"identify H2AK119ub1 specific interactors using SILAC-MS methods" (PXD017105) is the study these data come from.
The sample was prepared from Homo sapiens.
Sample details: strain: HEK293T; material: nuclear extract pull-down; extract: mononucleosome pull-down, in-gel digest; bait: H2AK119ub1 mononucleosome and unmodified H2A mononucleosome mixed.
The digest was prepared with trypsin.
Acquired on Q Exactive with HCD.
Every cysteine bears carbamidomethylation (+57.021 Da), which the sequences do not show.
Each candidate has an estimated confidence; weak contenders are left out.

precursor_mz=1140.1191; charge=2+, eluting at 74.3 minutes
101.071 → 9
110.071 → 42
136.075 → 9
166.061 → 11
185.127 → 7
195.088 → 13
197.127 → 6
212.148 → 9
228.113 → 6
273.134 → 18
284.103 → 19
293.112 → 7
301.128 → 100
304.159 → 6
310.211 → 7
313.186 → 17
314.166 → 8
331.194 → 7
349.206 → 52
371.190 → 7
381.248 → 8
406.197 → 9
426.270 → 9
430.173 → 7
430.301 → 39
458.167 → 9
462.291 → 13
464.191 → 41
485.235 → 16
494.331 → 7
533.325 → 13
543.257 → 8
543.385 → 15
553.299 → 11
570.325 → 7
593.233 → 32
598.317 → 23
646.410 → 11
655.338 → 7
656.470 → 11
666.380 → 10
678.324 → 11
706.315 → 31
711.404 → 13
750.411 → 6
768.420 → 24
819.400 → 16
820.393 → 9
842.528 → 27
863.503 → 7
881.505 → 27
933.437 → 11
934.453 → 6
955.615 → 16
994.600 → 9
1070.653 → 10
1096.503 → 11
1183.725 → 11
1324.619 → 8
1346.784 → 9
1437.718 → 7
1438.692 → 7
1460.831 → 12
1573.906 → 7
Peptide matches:
1) YHYELLNYIDLPVLAIHGK(+8) (confidence 99%)
PTMs: a heavy SILAC label on K19
Calculated monoisotopic mass: 2278.2241 Da
Matched intensity: 64%
Bonds covered: 15 of 18
Source protein: ATP-dependent RNA helicase DDX18 (DDX18, Q9NVP1)
Species: Homo sapiens
Measured neutral mass: 2278.224 Da
Order taken from the database: Y1-H2, P12-V13, G18-K19
Marked peaks: 110.07 Imm-H, 136.08 Imm-Y, 185.13 LA internal, 195.09 HG internal, 197.13 PV internal, 212.15 y2, 273.13 a2, 293.11 YE internal, 301.13 b2, 310.21 LPV internal, 331.19 y3-H2O, 349.21 y3, 381.25 PVLA internal, 406.20 YEL internal, 430.17 HYE internal, 462.29 y4, 464.19 b3, 494.33 PVLAI internal, 533.33 y5, 543.26 HYEL internal, 593.23 b4, 646.41 y6, 678.32 a5, 706.32 b5, 819.40 b6, 842.53 y8, 933.44 b7, 955.62 y9, 1070.65 y10, 1096.50 b8, 1183.73 y11, 1324.62 b10, 1346.78 y12, 1437.72 b11, 1460.83 y13, 1573.91 y14